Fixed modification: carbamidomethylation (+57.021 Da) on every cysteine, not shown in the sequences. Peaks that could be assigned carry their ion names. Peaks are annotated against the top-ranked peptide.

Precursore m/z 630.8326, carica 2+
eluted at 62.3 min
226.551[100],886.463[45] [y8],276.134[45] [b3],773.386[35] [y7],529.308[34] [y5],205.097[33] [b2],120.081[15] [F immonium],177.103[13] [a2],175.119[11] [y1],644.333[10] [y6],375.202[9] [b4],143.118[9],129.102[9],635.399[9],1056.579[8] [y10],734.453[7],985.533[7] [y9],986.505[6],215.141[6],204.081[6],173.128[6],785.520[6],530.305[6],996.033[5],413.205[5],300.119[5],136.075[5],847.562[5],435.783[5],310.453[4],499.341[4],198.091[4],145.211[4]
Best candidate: GFAVIEDGPSLR (99%)
Modified residues: none; Formula: C56H89N15O18; Theoretical neutral mass: 1259.6510 Da; Intensity explained: 55%; Bond coverage: 7 of 11; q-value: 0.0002; Protein: SMP-30/Gluconolactonase/LRE-like region domain-containing protein (FOMPIDRAFT_50998, S8EFR9); Location: 89-100

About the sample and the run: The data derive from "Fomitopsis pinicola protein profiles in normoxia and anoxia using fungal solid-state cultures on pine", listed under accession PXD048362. Organism of origin: Fomitopsis pinicola. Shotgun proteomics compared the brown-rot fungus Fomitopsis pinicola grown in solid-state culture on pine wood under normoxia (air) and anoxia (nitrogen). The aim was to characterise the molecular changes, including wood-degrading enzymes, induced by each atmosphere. Protease for the digest: trypsin. Source instrument: Orbitrap Exploris 480.